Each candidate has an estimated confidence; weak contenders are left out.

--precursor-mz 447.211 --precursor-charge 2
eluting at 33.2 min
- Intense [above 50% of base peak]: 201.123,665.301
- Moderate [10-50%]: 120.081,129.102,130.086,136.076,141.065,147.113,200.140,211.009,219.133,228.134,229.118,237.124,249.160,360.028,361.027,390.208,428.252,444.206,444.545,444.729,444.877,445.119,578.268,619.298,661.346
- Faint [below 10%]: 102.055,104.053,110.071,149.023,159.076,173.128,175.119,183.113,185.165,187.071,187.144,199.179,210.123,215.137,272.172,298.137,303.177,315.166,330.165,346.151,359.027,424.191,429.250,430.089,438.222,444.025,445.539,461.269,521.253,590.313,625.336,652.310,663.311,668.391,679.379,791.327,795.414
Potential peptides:
* DLSGMSGAR 0.99
Elemental formula: C34H60N12O14S
Cleavages seen: 6 of 8
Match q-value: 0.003
Precursor neutral mass: 892.407 Da
Specificity: one end was not made by the enzyme
Peak assignments:
immonium M: 104.053
y(1): 175.119
a(2): 201.123
b(2): 229.118
b(3)-H2O: 298.137
y(3): 303.177
y(4): 390.208
y(5): 521.253
y(6): 578.268
y(7): 665.301

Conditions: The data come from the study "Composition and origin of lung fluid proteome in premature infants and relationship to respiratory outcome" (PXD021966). organism=Homo sapiens. Recorded for this sample: material: tracheal aspirate; clinical group: intubated premature infant with lung injury. The peptides come from proteins digested with trypsin. Instrument: Q Exactive; fragmentation: HCD.